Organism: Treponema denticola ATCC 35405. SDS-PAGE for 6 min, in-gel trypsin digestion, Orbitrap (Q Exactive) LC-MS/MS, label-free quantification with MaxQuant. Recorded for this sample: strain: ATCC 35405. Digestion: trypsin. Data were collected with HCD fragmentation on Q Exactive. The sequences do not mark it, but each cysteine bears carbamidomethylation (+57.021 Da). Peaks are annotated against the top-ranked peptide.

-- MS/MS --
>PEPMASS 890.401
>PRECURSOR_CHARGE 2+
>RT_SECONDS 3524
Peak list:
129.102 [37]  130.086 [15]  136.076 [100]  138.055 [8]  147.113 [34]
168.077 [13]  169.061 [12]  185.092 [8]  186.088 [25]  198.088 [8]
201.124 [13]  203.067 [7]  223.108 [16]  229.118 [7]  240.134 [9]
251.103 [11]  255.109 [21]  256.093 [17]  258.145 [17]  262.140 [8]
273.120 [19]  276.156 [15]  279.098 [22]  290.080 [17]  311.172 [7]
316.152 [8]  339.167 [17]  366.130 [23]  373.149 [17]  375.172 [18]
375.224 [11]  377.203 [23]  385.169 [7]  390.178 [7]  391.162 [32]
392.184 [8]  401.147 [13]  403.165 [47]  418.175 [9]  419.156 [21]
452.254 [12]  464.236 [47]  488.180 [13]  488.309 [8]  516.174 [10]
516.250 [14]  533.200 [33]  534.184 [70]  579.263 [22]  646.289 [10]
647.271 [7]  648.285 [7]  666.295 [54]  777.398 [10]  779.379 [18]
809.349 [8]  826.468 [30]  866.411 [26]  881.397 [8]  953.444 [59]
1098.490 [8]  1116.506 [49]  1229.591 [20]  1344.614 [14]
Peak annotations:
  129.102 y1-H2O
  130.086 y1-NH3
  136.076 imm Y
  147.113 y1
  168.077 b2-H2O
  169.061 b2-NH3
  186.088 b2
  201.124 internal SI
  203.067 internal SD
  223.108 internal SY-CO
  229.118 internal DL
  251.103 internal SY
  255.109 b3-H2O
  256.093 b3-NH3
  258.145 y2-H2O
  273.120 b3
  276.156 y2
  279.098 internal YD
  316.152 internal ISD
  366.130 internal SYD
  377.203 y3
  392.184 internal YDL
  418.175 b4-H2O
  419.156 b4-NH3
  464.236 y4
  533.200 b5-H2O
  534.184 b5-NH3
  579.263 y5
  646.289 b6-H2O
  647.271 b6-NH3
  648.285 y6-H2O
  666.295 y6
  779.379 y7
  809.349 b7-H2O
  866.411 y8
  881.397 prec-H2O^2
  953.444 y9
  1098.490 y10-H2O
  1116.506 y10
  1229.591 y11
  1344.614 y12
Likeliest peptide: QGSYDLYSSISDSTEK, probability 0.99
PTMs: none | Formula: C75H114N18O32 | Explained intensity: 74% | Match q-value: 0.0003 | From protein: Peptidase M23 domain-containing protein (TDE_1929, Q73LD6) | Order not shown by the fragments: Q1-G2